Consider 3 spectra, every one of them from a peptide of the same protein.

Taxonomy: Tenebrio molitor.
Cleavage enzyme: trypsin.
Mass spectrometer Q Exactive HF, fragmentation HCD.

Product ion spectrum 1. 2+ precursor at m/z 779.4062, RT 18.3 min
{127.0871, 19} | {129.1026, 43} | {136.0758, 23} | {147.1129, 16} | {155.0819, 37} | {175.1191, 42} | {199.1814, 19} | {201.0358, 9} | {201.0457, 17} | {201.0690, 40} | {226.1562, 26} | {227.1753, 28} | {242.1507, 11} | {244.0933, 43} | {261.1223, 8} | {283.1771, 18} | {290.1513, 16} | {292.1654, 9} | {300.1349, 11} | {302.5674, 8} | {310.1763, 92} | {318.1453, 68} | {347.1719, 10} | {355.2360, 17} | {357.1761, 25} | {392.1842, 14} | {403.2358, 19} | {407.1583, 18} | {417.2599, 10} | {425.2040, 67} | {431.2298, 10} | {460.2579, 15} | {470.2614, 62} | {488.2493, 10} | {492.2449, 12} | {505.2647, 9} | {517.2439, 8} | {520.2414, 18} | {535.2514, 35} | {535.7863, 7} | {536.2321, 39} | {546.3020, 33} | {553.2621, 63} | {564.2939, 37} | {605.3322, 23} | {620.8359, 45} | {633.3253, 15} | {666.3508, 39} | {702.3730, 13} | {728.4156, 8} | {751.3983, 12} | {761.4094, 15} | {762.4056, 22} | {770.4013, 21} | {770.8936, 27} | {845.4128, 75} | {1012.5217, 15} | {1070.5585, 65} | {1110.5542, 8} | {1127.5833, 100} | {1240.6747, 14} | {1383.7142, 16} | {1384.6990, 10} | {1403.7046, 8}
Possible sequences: {"GPYLGPKPSDENKR": 0.99}
Peak annotations:
mz,ion
127.0871,a2
136.0758,Imm-Y
155.0819,b2
175.1191,y1
226.1562,int PK
244.0933,int EN
261.1223,int PY
283.1771,int GPK
290.1513,a3
300.1349,b3-H2O
318.1453,b3
403.2358,a4
417.2599,y3
431.2298,b4
460.2579,a5
488.2493,b5
535.7863,y9^2
546.3020,y4
564.2939,y10^2
620.8359,y11^2
702.3730,y12^2
770.4013,precursor-H2O^2
770.8936,precursor-NH3^2
845.4128,y7
1012.5217,b10
1070.5585,y9
1110.5542,y10-NH3
1127.5833,y10
1240.6747,y11
1383.7142,b13

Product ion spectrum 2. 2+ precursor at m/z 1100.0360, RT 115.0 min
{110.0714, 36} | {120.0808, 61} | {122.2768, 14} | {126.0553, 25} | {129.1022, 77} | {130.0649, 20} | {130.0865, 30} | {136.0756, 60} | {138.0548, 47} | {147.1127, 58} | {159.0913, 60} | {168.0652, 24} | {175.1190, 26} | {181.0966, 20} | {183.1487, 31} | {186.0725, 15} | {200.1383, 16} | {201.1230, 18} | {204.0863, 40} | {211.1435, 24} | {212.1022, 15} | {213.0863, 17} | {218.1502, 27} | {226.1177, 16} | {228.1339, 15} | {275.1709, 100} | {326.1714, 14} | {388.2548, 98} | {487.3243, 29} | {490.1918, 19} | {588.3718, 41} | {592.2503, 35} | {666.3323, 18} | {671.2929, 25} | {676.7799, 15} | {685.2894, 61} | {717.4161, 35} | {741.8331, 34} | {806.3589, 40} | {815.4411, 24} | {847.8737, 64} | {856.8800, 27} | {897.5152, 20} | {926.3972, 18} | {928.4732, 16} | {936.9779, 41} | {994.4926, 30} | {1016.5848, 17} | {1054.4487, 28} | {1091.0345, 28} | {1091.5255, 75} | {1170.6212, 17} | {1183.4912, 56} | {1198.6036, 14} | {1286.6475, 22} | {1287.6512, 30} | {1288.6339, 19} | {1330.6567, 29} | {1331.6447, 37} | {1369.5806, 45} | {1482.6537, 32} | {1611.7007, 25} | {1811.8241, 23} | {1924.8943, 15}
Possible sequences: {"NPDQDREAQEWIETVLGAK": 0.99}
Peak annotations:
mz,ion
129.1022,y1-H2O
130.0865,y1-NH3
147.1127,y1
159.0913,Imm-W
200.1383,y2-H2O
201.1230,y2-NH3
212.1022,b2
213.0863,int PD
218.1502,y2
275.1709,y3
388.2548,y4
487.3243,y5
588.3718,y6
592.2503,b10^2
676.7799,b11-NH3^2
685.2894,b11^2
717.4161,y7
741.8331,b12^2
806.3589,b13^2
815.4411,y14^2
847.8737,b14-H2O^2
856.8800,b14^2
926.3972,b8
928.4732,y16-NH3^2
936.9779,y16^2
994.4926,y17^2
1016.5848,y9
1054.4487,b9
1091.0345,precursor-H2O^2
1091.5255,precursor-NH3^2
1183.4912,b10
1369.5806,b11
1482.6537,b12
1611.7007,b13
1811.8241,b15
1924.8943,b16

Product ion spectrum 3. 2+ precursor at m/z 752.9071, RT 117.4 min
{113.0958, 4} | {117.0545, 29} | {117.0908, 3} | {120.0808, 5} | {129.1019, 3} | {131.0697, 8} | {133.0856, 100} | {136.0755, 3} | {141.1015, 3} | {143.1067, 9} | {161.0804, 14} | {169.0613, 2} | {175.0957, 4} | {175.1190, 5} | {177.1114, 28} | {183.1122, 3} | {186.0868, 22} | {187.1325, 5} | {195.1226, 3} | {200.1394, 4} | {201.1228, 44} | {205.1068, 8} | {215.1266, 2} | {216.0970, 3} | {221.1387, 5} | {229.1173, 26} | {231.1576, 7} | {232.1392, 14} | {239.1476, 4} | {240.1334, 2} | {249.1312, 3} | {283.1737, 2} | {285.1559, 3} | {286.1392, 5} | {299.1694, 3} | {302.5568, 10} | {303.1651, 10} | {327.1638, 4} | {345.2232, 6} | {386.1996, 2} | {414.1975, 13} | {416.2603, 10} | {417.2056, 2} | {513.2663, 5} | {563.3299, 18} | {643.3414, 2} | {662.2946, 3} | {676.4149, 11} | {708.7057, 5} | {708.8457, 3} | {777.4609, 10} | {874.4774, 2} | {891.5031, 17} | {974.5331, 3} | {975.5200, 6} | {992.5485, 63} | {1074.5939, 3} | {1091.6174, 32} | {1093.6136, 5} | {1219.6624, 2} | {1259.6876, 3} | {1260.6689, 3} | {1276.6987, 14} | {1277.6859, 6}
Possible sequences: {"DIGQVTNTIFALGR": 0.99}
Peak annotations:
mz,ion
120.0808,Imm-F
175.1190,y1
186.0868,int GQ
201.1228,a2
216.0970,int TN
229.1173,b2
232.1392,y2
285.1559,int GQV
286.1392,b3
299.1694,int IGQ
345.2232,y3
386.1996,a4
414.1975,b4
416.2603,y4
513.2663,b5
563.3299,y5
676.4149,y6
777.4609,y7
874.4774,y8-NH3
891.5031,y8
974.5331,y9-H2O
975.5200,y9-NH3
992.5485,y9
1074.5939,y10-NH3
1091.6174,y10
1276.6987,y12

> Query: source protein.
Calponin-homology (CH) domain-containing protein (GEV33_013772, A0A8J6L2B6).

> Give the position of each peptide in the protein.
NPDQDREAQEWIETVLGAK (16-34), DIGQVTNTIFALGR (107-120), GPYLGPKPSDENKR (130-143).

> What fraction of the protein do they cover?
That is 47 of 280 residues, so 17%.